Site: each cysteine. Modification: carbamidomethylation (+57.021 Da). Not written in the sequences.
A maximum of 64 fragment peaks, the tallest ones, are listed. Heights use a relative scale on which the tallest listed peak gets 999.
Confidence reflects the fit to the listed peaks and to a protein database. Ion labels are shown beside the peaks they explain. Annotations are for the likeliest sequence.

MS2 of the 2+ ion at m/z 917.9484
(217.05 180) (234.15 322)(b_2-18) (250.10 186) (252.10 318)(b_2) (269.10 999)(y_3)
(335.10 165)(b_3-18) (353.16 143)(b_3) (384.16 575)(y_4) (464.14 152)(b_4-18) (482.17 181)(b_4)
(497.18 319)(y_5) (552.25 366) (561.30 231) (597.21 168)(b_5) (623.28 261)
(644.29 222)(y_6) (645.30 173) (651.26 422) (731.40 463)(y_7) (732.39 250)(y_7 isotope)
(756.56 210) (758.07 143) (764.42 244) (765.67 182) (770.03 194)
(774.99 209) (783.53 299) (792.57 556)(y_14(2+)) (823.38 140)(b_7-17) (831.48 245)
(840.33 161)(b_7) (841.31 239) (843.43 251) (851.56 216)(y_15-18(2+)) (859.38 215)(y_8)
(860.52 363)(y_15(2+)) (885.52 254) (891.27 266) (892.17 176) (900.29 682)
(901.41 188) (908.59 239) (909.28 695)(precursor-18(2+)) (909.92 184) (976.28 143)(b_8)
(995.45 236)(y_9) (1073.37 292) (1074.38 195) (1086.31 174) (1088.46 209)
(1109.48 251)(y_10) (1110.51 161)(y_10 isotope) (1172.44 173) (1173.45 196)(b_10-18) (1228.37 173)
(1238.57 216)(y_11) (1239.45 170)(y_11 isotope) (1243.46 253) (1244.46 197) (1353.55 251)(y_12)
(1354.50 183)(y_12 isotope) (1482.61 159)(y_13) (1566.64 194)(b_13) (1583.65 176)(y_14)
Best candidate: DK(+8)TEDENK(+8)QSFLDGGK(+8)
Match probability: 99%
Calculated mass: 1833.8807 Da
Precursor error: +0.9 ppm
Matched intensity: 54%
Bond coverage: 13 of 15
Species: Homo sapiens
Precursor neutral mass: 1833.882 Da
Order taken from the database: G14-K16

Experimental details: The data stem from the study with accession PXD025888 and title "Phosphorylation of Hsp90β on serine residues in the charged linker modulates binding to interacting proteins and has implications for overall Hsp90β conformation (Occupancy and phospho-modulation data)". The sample was obtained from Homo sapiens. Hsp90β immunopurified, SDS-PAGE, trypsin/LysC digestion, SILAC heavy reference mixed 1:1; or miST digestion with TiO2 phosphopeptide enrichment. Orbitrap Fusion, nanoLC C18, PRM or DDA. Data acquired on Orbitrap Fusion. Fragment m/z values are accurate only to about 0.5.